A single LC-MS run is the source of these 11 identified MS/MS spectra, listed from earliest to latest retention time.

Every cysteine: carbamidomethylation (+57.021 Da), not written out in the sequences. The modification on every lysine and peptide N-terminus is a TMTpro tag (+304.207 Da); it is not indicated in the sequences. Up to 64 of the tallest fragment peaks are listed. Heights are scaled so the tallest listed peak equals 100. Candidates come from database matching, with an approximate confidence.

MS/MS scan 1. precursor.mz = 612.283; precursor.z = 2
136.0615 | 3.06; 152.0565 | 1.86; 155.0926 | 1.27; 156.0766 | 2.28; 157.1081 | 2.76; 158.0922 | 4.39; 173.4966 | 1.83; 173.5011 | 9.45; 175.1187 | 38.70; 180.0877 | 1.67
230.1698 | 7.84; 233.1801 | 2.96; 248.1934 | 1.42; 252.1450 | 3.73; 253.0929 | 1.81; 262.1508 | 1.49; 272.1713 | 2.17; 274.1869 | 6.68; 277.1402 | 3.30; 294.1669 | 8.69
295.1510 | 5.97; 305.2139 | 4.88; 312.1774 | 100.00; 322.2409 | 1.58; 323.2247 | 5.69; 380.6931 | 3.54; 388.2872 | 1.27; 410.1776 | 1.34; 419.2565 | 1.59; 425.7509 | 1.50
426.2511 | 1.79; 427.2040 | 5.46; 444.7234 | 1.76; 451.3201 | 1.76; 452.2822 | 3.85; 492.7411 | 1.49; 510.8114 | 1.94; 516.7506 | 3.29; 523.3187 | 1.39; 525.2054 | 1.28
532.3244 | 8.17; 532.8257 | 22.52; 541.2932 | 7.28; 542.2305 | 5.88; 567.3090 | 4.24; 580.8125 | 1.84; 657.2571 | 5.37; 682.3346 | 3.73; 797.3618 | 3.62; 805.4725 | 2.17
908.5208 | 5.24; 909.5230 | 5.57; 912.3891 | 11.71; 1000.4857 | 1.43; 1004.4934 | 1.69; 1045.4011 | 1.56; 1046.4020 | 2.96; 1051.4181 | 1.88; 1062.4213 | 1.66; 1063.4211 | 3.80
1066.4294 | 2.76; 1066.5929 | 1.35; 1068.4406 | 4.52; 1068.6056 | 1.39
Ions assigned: 175.1187 [y1 +R], 312.1774 [y2 +H], 427.2040 [y3 +D], 542.2305 [y4 +D], 657.2571 [y5 +D], 452.2822 [b1 +F], 567.3090 [b2 +D], 682.3346 [b3 +D], 797.3618 [b4 +D], 912.3891 [b5 +D], 157.1081 [y1-H2O], 158.0922 [y1-NH3], 294.1669 [y2-H2O], 295.1510 [y2-NH3], 410.1776 [y3-NH3], 525.2054 [y4-NH3], 253.0929 [int DH], 305.2139 [tag ion]
Hits: {"FDDDDHR": 0.99}
Molecular formula: C45[13C]7H75N13[15N]2O19
Monoisotopic mass: 1222.5539 Da
Bond coverage: 6 of 6
Stretches of unproven order: none

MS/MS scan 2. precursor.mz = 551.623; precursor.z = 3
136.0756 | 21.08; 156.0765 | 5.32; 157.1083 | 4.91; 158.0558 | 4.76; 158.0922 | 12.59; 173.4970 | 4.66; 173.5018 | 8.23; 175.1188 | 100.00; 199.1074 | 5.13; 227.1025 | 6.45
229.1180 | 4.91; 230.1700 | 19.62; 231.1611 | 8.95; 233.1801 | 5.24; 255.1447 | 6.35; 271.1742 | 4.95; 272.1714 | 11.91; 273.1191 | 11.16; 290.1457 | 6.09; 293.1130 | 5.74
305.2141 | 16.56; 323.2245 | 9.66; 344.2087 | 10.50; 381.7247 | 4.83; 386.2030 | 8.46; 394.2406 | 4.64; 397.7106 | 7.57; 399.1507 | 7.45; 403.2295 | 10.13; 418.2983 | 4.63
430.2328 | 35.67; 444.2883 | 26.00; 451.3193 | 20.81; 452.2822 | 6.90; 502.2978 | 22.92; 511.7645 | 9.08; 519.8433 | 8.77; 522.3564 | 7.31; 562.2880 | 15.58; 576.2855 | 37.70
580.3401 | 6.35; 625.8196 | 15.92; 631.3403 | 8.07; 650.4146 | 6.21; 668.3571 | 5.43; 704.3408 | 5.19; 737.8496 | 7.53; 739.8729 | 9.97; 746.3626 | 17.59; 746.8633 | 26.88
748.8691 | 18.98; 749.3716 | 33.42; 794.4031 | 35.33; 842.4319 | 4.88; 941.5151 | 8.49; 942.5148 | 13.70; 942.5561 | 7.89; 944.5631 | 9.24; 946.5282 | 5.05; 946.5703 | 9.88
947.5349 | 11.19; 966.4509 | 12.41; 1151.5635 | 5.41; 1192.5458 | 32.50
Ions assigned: 175.1188 [y1 +R], 290.1457 [y2 +D], 403.2295 [y3 +L], 502.2978 [y4 +V], 631.3403 [y5 +E], 794.4031 [y6 +Y], 966.4509 [y8 +GD], 1192.5458 [y10 +PE], 231.1611 [b1^2+ +R], 344.2087 [b3^2+ +PE], 430.2328 [b5^2+ +GD], 511.7645 [b6^2+ +Y], 1151.5635 [b7 +E], 576.2855 [b7^2+], 625.8196 [b8^2+ +V], 739.8729 [b10^2+ +LD], 157.1083 [y1-H2O], 158.0922 [y1-NH3], 273.1191 [y2-NH3], 386.2030 [y3-NH3], 271.1742 [b2-NH3^2+], 842.4319 [b5-NH3], 199.1074 [int PE-CO], 227.1025 [int PE], 229.1180 [int EV], 293.1130 [int YE], 399.1507 [int PEGD], 136.0756 [immonium Y], 305.2141 [tag ion]
Hits: {"RPEGDYEVLDR": 0.99}
Molecular formula: C65[13C]7H114N18[15N]2O24
Monoisotopic mass: 1651.8490 Da
Bond coverage: 8 of 10
Stretches of unproven order: P2-E3, G4-D5

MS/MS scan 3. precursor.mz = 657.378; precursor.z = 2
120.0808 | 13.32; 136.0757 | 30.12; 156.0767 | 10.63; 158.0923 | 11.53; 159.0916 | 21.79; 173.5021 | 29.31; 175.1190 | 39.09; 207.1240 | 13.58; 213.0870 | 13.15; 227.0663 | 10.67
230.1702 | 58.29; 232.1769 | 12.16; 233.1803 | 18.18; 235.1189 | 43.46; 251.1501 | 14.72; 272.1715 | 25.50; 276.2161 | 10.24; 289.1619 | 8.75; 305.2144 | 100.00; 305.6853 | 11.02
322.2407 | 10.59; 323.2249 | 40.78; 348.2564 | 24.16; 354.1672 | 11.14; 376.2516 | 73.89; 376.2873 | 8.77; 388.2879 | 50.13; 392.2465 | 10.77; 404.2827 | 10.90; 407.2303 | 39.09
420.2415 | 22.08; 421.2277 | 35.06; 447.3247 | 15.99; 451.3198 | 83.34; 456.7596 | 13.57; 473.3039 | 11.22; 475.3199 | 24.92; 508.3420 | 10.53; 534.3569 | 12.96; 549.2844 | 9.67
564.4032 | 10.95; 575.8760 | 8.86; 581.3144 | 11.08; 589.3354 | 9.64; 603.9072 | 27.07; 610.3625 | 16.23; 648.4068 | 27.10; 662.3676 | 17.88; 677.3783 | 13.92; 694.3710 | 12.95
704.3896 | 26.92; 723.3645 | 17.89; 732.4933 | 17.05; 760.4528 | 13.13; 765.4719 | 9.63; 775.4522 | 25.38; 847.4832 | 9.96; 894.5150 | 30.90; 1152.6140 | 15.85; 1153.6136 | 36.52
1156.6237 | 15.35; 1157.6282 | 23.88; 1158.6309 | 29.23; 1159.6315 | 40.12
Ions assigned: 175.1190 [y1 +R], 289.1619 [y3 +GG], 765.4719 [y7], 894.5150 [y8 +E], 420.2415 [b1 +D], 549.2844 [b2 +E], 662.3676 [b3 +L], 775.4522 [b4 +L], 456.7596 [b5^2+ +H], 158.0923 [y1-NH3], 392.2465 [a1], 305.2144 [tag ion]
Hits: {"DELLHLGGR": 0.90}
Molecular formula: C51[13C]7H97N15[15N]2O17
Monoisotopic mass: 1312.7424 Da
Bond coverage: 7 of 8
Stretches of unproven order: none

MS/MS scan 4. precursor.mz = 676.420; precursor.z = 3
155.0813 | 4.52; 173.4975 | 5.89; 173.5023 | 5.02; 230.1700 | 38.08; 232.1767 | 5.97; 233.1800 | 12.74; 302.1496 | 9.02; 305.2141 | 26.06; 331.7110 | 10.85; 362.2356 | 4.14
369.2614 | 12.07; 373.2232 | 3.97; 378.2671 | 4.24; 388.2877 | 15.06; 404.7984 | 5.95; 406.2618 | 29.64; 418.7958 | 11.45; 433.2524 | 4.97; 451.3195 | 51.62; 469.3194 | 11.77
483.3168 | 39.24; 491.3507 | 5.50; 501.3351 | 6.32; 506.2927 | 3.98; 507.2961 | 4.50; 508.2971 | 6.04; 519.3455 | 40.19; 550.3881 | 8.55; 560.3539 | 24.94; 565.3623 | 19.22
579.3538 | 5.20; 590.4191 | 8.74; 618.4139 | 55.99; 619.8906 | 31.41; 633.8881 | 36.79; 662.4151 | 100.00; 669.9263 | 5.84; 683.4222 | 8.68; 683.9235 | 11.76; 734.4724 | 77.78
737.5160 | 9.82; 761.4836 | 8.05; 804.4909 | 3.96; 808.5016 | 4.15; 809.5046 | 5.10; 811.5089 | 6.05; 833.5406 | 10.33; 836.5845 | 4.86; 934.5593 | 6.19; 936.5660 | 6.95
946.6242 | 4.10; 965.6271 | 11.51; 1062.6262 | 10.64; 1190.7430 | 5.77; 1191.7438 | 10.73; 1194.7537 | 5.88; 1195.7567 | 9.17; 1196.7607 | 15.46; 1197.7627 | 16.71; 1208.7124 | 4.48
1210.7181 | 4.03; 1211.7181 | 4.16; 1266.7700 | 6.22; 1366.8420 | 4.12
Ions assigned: 451.3195 [y1 +K], 565.3623 [y2 +N], 662.4151 [y3 +P], 331.7110 [y3^2+], 761.4836 [y4 +V], 1062.6262 [y7 +PGF], 737.5160 [b1 +K], 369.2614 [b1^2+], 836.5845 [b2 +V], 418.7958 [b2^2+], 965.6271 [b3 +E], 483.3168 [b3^2+], 560.3539 [b5^2+ +PG], 1266.7700 [b6 +F], 633.8881 [b6^2+], 683.4222 [b7^2+ +V], 302.1496 [int PGF], 305.2141 [tag ion], 683.9235 [b7^2+ iso1]
Hits: {"KVEPGFVPNK": 0.99}
Molecular formula: C76[13C]21H158N16[15N]6O23
Monoisotopic mass: 2026.2397 Da
Bond coverage: 8 of 9
Stretches of unproven order: P4-G5

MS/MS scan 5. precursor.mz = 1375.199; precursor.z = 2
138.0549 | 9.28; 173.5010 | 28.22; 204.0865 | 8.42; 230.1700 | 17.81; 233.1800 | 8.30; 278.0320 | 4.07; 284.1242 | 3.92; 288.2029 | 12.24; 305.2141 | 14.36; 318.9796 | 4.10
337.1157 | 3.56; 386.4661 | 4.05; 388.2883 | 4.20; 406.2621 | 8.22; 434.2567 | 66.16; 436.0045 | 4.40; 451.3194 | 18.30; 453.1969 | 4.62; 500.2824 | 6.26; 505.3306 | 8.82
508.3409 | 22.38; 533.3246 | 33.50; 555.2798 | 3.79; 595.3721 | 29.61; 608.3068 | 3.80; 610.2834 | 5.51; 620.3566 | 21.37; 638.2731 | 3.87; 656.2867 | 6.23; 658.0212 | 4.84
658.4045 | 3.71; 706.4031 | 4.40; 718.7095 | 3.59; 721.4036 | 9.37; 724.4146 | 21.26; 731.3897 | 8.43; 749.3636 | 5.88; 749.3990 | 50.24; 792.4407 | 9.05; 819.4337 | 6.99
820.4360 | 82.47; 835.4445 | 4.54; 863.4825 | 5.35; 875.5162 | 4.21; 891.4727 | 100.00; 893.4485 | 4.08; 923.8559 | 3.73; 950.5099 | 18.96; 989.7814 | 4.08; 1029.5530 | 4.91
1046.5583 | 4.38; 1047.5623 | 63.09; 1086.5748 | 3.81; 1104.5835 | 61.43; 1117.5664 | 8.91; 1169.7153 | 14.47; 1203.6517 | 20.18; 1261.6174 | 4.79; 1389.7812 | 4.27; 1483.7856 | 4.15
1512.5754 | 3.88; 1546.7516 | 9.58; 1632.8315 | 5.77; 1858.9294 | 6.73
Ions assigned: 451.3194 [y1 +K], 508.3409 [y2 +G], 595.3721 [y3 +S], 724.4146 [y4 +E], 950.5099 [y6 +PE], 1047.5623 [y7 +P], 1104.5835 [y8 +G], 1203.6517 [y9 +V], 1632.8315 [y14], 1858.9294 [y16 +PE], 434.2567 [b1 +E], 533.3246 [b2 +V], 620.3566 [b3 +S], 749.3990 [b4 +E], 820.4360 [b5 +A], 891.4727 [b6 +A], 1117.5664 [b8 +PE], 1261.6174 [b10 +GS], 1546.7516 [b13 +LGD], 706.4031 [y4-H2O], 835.4445 [y5-H2O], 1029.5530 [y7-H2O], 1086.5748 [y8-H2O], 731.3897 [b4-H2O], 406.2621 [a1], 505.3306 [a2], 721.4036 [a4], 792.4407 [a5], 863.4825 [a6], 284.1242 [int PEG], 453.1969 [int PPEE], 305.2141 [tag ion]
Hits: {"EVSEAAPEGSLGDVGPPEESGK": 0.99}
Molecular formula: C105[13C]14H191N25[15N]4O44
Monoisotopic mass: 2748.3951 Da
Bond coverage: 16 of 21
Stretches of unproven order: P7-E8, G9-S10, L11-D13, P17-E18

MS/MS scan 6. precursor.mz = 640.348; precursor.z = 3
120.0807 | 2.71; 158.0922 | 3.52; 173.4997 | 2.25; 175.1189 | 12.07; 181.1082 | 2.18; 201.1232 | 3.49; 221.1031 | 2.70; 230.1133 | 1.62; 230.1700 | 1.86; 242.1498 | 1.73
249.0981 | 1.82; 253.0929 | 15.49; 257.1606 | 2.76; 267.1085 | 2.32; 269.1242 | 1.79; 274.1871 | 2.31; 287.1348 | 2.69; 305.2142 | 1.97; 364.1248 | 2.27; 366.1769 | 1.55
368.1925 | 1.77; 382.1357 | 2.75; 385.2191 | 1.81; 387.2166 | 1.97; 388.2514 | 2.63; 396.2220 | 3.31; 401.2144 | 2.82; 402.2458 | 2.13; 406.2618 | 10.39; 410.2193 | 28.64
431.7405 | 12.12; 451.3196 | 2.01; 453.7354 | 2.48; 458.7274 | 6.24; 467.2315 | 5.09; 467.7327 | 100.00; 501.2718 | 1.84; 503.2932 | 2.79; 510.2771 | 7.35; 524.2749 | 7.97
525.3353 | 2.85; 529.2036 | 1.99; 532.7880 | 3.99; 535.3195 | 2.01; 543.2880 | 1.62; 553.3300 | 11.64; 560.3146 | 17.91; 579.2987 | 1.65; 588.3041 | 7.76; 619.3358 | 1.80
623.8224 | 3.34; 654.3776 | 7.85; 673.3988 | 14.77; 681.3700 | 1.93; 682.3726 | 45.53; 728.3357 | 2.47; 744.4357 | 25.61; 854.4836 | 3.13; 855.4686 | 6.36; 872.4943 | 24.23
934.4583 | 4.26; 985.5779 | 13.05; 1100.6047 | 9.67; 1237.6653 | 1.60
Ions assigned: 175.1189 [y1 +R], 274.1871 [y2 +V], 402.2458 [y3 +Q], 503.2932 [y4 +T], 560.3146 [y5 +G], 673.3988 [y6 +L], 744.4357 [y7 +A], 872.4943 [y8 +Q], 985.5779 [y9 +I], 1100.6047 [y10 +D], 1237.6653 [y11 +H], 619.3358 [y11^2+], 406.2618 [b1 +T], 553.3300 [b2 +F], 682.3726 [b3 +E], 410.2193 [b4^2+ +H], 934.4583 [b5 +D], 467.7327 [b5^2+], 524.2749 [b6^2+ +I], 588.3041 [b7^2+ +Q], 623.8224 [b8^2+ +A], 158.0922 [y1-NH3], 257.1606 [y2-NH3], 385.2191 [y3-NH3], 543.2880 [y5-NH3], 854.4836 [y8-H2O], 855.4686 [y8-NH3], 535.3195 [b2-H2O], 401.2144 [b4-H2O^2+], 458.7274 [b5-H2O^2+], 579.2987 [b7-H2O^2+], 525.3353 [a2], 654.3776 [a3], 230.1133 [int TQ], 242.1498 [int IQ], 249.0981 [int EH-H2O], 253.0929 [int HD], 267.1085 [int EH], 269.1242 [int GTQ-H2O], 287.1348 [int GTQ], 364.1248 [int EHD-H2O], 366.1769 [int HDI], 382.1357 [int EHD], 529.2036 [int FEHD], 120.0807 [immonium F], 305.2142 [tag ion]
Hits: {"TFEHDIQALGTQVR": 0.99}
Molecular formula: C78[13C]7H136N22[15N]2O26
Monoisotopic mass: 1918.0233 Da
Bond coverage: 13 of 13
Stretches of unproven order: none

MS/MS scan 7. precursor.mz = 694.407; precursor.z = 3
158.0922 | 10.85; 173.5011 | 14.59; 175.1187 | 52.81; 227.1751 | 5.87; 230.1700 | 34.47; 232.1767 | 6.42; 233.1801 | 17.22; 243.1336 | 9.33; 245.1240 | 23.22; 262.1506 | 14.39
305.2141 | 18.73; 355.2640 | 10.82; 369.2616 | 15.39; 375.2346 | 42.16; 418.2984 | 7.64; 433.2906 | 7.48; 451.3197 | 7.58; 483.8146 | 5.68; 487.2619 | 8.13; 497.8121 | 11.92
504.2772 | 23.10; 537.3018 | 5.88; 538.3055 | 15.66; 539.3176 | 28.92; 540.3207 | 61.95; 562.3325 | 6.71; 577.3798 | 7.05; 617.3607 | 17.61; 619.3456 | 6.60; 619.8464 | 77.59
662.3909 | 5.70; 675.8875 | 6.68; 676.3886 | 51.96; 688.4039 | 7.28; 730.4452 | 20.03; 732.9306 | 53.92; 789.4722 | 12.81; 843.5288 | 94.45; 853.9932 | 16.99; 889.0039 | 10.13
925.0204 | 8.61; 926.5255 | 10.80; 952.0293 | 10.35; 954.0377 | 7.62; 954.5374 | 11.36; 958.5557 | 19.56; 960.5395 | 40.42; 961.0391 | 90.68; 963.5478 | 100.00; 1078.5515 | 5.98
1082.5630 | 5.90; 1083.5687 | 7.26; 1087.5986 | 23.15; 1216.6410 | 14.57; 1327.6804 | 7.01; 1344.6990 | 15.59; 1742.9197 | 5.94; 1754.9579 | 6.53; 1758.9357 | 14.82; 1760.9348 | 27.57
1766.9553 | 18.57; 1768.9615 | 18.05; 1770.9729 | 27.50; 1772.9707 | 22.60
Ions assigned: 175.1187 [y1 +R], 262.1506 [y2 +S], 375.2346 [y3 +I], 504.2772 [y4 +E], 617.3607 [y5 +I], 730.4452 [y6 +L], 843.5288 [y7 +L], 958.5557 [y8 +D], 1087.5986 [y9 +E], 1216.6410 [y10 +E], 1344.6990 [y11 +Q], 369.2616 [b1^2+ +K], 433.2906 [b2^2+ +Q], 497.8121 [b3^2+ +E], 562.3325 [b4^2+ +E], 619.8464 [b5^2+ +D], 676.3886 [b6^2+ +L], 732.9306 [b7^2+ +L], 789.4722 [b8^2+ +I], 853.9932 [b9^2+ +E], 158.0922 [y1-NH3], 245.1240 [y2-NH3], 1327.6804 [y11-NH3], 688.4039 [precursor-H2O^3+], 227.1751 [int LL], 243.1336 [int IE], 305.2141 [tag ion]
Hits: {"KQEEDLLIEISR": 0.99}
Molecular formula: C79[13C]14H159N19[15N]4O29
Monoisotopic mass: 2080.2025 Da
Bond coverage: 11 of 11
Stretches of unproven order: none

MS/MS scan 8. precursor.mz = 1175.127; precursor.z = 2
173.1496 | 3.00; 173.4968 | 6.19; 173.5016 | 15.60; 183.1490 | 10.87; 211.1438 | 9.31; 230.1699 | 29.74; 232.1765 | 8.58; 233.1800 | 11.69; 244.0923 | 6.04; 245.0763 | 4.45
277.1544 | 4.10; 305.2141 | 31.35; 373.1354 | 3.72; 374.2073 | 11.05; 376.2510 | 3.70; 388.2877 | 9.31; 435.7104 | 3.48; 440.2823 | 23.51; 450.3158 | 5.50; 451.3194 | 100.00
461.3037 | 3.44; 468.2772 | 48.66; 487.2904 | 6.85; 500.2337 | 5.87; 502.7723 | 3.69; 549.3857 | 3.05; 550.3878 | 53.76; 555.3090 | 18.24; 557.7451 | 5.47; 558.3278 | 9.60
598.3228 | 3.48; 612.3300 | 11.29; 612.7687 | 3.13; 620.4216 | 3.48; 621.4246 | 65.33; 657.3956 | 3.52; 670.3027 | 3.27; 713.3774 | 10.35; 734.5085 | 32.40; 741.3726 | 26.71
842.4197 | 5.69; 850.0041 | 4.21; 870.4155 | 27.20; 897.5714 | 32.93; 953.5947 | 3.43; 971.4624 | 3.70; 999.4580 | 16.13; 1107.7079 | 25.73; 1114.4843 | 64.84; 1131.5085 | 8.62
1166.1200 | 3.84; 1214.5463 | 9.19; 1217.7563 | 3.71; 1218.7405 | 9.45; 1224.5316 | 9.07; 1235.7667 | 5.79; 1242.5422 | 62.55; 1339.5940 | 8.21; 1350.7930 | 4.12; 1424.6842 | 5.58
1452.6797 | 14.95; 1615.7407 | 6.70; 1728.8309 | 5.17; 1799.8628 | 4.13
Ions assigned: 451.3194 [y1 +K], 550.3878 [y2 +V], 621.4246 [y3 +A], 734.5085 [y4 +L], 897.5714 [y5 +Y], 1107.7079 [y7 +PI], 1235.7667 [y8 +Q], 1350.7930 [y9 +D], 468.2772 [b1 +Y], 555.3090 [b2 +S], 612.3300 [b3 +G], 741.3726 [b4 +E], 870.4155 [b5 +E], 999.4580 [b6 +E], 1114.4843 [b7 +D], 1242.5422 [b8 +Q], 1339.5940 [b9 +P], 1452.6797 [b10 +I], 1615.7407 [b11 +Y], 1728.8309 [b12 +L], 1799.8628 [b13 +A], 1218.7405 [y8-NH3], 1224.5316 [b8-H2O], 440.2823 [a1], 713.3774 [a4], 842.4197 [a5], 971.4624 [a6], 1214.5463 [a8], 1424.6842 [a10], 1166.1200 [precursor-H2O^2+], 183.1490 [int PI-CO], 211.1438 [int PI], 244.0923 [int DQ], 245.0763 [int ED], 277.1544 [int IY], 373.1354 [int EDQ], 374.2073 [int PIY], 487.2904 [int PIYL], 558.3278 [int PIYLA], 657.3956 [int PIYLAV], 305.2141 [tag ion]
Hits: {"YSGEEEDQPIYLAVK": 0.99}
Molecular formula: C94[13C]14H167N19[15N]4O34
Monoisotopic mass: 2348.2397 Da
Bond coverage: 14 of 14
Stretches of unproven order: none

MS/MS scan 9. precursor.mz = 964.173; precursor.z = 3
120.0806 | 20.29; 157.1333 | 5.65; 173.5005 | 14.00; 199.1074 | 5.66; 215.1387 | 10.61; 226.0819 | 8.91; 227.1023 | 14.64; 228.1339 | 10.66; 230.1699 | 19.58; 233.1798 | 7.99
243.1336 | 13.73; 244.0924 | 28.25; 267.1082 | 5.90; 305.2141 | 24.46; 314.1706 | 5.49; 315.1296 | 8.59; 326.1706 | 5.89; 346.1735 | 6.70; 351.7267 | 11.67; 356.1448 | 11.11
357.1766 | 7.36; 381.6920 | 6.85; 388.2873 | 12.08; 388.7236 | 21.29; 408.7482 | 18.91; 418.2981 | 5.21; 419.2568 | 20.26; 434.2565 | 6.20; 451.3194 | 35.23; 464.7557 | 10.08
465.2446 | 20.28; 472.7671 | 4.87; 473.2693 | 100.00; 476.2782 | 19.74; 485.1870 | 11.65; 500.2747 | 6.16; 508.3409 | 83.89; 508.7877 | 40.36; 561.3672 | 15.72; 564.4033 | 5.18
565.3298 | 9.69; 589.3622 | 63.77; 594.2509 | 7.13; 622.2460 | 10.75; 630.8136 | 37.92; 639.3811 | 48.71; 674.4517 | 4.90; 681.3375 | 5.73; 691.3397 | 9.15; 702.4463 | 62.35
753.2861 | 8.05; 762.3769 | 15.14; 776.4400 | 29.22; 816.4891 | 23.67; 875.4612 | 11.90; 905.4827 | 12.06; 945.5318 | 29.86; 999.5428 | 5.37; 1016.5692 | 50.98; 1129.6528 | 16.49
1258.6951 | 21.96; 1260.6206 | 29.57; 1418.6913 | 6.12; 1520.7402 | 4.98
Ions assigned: 451.3194 [y1 +K], 508.3409 [y2 +G], 639.3811 [y3 +M], 776.4400 [y4 +H], 388.7236 [y4^2+], 905.4827 [y5 +E], 1260.6206 [y8 +PEE], 630.8136 [y8^2+], 681.3375 [y9^2+ +T], 1418.6913 [y10 +G], 419.2568 [b1 +N], 476.2782 [b2 +G], 589.3622 [b3 +L], 702.4463 [b4 +L], 816.4891 [b5 +N], 945.5318 [b6 +E], 1016.5692 [b7 +A], 1129.6528 [b8 +L], 1258.6951 [b9 +E], 999.5428 [b7-NH3], 561.3672 [a3], 674.4517 [a4], 199.1074 [int TP], 215.1387 [int LT], 226.0819 [int NE-H2O], 227.1023 [int PE], 228.1339 [int LN], 243.1336 [int LE], 244.0924 [int NE], 267.1082 [int EH], 314.1706 [int EAL], 315.1296 [int NEA], 356.1448 [int PEE], 357.1766 [int LNE], 485.1870 [int PEEE], 622.2460 [int PEEEH], 753.2861 [int PEEEHM], 305.2141 [tag ion]
Hits: {"NGLLNEALELTGTPEEEHMGK": 0.99}
Molecular formula: C112[13C]14H206N28[15N]4O42S
Monoisotopic mass: 2889.5039 Da
Bond coverage: 17 of 20
Stretches of unproven order: L10-T11, P14-E16

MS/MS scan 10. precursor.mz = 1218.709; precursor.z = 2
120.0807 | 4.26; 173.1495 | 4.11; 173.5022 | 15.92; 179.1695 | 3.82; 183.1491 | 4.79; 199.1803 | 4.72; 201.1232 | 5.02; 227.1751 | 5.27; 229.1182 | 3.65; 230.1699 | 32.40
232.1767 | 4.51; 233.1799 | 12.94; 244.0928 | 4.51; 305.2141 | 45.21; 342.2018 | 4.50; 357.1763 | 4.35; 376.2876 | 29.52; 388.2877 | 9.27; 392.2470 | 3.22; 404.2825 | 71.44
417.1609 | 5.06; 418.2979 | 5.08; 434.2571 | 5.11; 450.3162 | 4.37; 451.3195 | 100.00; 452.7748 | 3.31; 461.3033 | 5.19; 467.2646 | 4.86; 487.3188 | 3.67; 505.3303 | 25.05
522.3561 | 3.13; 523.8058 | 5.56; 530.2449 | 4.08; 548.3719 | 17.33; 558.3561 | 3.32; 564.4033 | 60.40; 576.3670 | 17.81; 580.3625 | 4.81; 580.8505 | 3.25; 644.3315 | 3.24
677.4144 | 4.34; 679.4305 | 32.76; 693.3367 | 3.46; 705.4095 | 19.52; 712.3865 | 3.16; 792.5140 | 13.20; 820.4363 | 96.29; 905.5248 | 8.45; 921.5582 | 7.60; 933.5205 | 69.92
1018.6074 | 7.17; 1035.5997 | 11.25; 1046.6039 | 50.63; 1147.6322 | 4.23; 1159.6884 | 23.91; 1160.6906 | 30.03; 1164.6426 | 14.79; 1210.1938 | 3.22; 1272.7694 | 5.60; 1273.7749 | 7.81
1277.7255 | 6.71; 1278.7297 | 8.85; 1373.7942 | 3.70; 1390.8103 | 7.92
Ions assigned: 451.3195 [y1 +K], 564.4033 [y2 +I], 679.4305 [y3 +D], 792.5140 [y4 +L], 921.5582 [y5 +E], 1035.5997 [y6 +N], 1164.6426 [y7 +E], 1277.7255 [y8 +I], 1390.8103 [y9 +L], 404.2825 [b1 +V], 505.3303 [b2 +T], 576.3670 [b3 +A], 705.4095 [b4 +E], 820.4363 [b5 +D], 933.5205 [b6 +L], 1046.6039 [b7 +I], 1159.6884 [b8 +L], 1272.7694 [b9 +I], 1373.7942 [y9-NH3], 487.3188 [b2-H2O], 558.3561 [b3-H2O], 376.2876 [a1], 548.3719 [a3], 677.4144 [a4], 905.5248 [a6], 1018.6074 [a7], 1210.1938 [precursor-NH3^2+], 199.1803 [int LI-CO], 201.1232 [int DL-CO], 227.1751 [int LI], 229.1182 [int DL], 244.0928 [int EN], 342.2018 [int DLI], 357.1763 [int IEN], 417.1609 [int TAED], 305.2141 [tag ion], 1160.6906 [b8 iso1], 1273.7749 [b9 iso1], 1278.7297 [y8 iso1]
Hits: {"VTAEDLILIENELDIK": 0.99}
Molecular formula: C97[13C]14H188N20[15N]4O35
Monoisotopic mass: 2435.4020 Da
Bond coverage: 15 of 15
Stretches of unproven order: none

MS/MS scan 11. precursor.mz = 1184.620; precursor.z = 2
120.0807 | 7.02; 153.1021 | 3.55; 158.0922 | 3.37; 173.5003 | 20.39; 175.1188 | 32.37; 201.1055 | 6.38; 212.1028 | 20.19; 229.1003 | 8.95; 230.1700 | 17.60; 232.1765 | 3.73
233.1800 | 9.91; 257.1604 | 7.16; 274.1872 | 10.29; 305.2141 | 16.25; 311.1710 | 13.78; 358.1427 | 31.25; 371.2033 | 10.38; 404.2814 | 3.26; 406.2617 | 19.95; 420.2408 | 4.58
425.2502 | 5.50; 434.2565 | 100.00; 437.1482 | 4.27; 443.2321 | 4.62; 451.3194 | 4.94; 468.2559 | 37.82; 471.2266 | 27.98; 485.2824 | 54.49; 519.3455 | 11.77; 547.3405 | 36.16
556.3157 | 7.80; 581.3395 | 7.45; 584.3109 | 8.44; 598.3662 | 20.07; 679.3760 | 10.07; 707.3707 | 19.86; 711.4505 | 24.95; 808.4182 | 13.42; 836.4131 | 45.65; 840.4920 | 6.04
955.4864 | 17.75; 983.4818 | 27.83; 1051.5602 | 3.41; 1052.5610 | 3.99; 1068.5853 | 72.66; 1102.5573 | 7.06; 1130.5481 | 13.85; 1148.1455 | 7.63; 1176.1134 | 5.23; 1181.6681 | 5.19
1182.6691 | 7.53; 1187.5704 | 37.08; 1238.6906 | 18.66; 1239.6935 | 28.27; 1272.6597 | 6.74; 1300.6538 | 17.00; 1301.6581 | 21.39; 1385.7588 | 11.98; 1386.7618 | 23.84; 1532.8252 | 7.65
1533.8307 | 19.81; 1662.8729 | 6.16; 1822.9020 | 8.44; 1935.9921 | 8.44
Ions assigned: 175.1188 [y1 +R], 274.1872 [y2 +V], 485.2824 [y4 +PN], 598.3662 [y5 +L], 711.4505 [y6 +I], 840.4920 [y7 +E], 1068.5853 [y9 +PM], 1181.6681 [y10 +I], 1238.6906 [y11 +G], 1385.7588 [y12 +F], 1532.8252 [y13 +F], 434.2565 [b1 +E], 547.3405 [b2 +L], 707.3707 [b3 +C], 836.4131 [b4 +E], 983.4818 [b5 +F], 1130.5481 [b6 +F], 1187.5704 [b7 +G], 1300.6538 [b8 +I], 158.0922 [y1-NH3], 257.1604 [y2-NH3], 371.2033 [y3-NH3], 468.2559 [y4-NH3], 581.3395 [y5-NH3], 1051.5602 [y9-NH3], 406.2617 [a1], 519.3455 [a2], 679.3760 [a3], 808.4182 [a4], 955.4864 [a5], 1102.5573 [a6], 1272.6597 [a8], 1176.1134 [precursor-NH3^2+], 201.1055 [int PM-CO], 212.1028 [int PN], 229.1003 [int PM], 311.1710 [int PNV], 358.1427 [int PME], 437.1482 [int CEF], 471.2266 [int IPME], 584.3109 [int PMEIL], 120.0807 [immonium F], 305.2141 [tag ion], 1052.5610 [y9-NH3 iso1], 1182.6691 [y10 iso1], 1239.6935 [y11 iso1], 1301.6581 [b8 iso1]
Hits: {"ELCEFFGIPMEILPNVR": 0.99}
Molecular formula: C102[13C]7H171N23[15N]2O29S2
Monoisotopic mass: 2367.2292 Da
Bond coverage: 14 of 16
Stretches of unproven order: P9-M10, P14-N15

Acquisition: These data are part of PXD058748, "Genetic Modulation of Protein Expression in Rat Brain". Sample species: Rattus norvegicus. Conditions of this sample: material: whole brain. Proteins were cut into peptides with trypsin. These are HCD spectra acquired on Orbitrap Fusion.